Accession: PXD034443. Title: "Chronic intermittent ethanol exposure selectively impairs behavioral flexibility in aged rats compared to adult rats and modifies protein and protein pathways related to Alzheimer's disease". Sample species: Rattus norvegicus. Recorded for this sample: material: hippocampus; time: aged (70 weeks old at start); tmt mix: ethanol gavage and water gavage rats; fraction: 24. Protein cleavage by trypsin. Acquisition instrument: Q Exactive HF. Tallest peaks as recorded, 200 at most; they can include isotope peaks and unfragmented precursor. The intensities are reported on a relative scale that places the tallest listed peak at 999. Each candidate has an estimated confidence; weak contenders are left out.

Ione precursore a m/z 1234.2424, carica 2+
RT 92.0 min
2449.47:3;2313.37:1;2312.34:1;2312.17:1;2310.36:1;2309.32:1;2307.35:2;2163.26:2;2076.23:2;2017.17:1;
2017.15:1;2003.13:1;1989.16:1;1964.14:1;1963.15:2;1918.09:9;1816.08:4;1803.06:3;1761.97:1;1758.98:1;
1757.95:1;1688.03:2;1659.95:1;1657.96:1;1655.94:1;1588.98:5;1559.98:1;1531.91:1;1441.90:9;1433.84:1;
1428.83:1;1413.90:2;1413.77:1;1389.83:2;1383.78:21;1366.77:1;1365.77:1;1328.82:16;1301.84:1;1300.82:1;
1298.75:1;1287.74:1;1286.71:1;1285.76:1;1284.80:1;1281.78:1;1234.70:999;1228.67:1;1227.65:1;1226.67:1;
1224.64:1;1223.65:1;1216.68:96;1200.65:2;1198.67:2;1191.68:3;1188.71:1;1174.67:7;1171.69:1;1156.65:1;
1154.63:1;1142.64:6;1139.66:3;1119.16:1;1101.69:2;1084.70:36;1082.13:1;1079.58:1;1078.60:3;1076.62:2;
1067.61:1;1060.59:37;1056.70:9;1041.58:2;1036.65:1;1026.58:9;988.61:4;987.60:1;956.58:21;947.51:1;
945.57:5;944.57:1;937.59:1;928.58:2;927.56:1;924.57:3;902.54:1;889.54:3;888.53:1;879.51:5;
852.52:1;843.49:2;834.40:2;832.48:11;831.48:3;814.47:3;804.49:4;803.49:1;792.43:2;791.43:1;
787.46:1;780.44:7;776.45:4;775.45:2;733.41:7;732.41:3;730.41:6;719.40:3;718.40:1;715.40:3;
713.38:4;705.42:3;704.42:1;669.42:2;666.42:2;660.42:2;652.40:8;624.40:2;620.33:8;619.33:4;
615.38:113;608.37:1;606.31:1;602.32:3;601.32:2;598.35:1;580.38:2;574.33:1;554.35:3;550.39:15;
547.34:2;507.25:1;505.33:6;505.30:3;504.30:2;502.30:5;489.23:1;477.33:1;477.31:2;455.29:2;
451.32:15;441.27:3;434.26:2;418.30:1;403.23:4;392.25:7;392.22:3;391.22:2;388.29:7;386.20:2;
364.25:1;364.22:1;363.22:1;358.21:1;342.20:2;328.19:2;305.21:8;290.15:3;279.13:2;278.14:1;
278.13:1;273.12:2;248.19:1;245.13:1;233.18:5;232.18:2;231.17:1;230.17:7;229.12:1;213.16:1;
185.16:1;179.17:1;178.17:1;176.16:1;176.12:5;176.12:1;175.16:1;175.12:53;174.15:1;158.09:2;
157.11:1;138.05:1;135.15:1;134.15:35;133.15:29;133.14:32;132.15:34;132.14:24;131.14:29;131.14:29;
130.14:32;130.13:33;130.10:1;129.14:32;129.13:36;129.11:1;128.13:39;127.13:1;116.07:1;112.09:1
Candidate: (tmtpro)-SIFK(tmtpro)PFIFVDDVK(tmtpro)
Conf.: 0.99
Runners-up: none
Modified residues: a TMTpro tag on the N-terminus, a TMTpro tag on K4 and a TMTpro tag on K13 | Error: -0.2 ppm | Bonds covered: 11 of 12 | Source protein: Secernin-1 (Scrn1, Q6AY84) | Precursor neutral mass: 2466.470 Da
Matched peaks:
127.13: reporter ion
128.13: reporter ion
129.13: reporter ion
129.14: reporter ion
130.13: reporter ion
130.14: reporter ion
131.14: reporter ion
131.14: reporter ion
132.14: reporter ion
132.15: reporter ion
133.14: reporter ion
133.15: reporter ion
134.15: reporter ion
135.15: reporter ion
305.21: intact tag
358.21: int(PFI)
364.25: a_1
392.25: b_1
451.32: y_1
477.33: a_2
505.33: b_2
550.39: y_2
624.40: a_3
652.40: b_3
780.44: y_4
879.51: y_5
1026.58: y_6
1056.70: a_4
1084.70: b_4
1139.66: y_7
1300.82: a_6
1328.82: b_6
1365.77: y_9-H2O
1366.77: y_9-NH3
1383.78: y_9
1413.90: a_7
1441.90: b_7
1588.98: b_8
1688.03: b_9
1803.06: b_10
1816.08: y_10
1918.09: b_11
1963.15: y_11
1989.16: a_12
2017.17: b_12
2076.23: y_12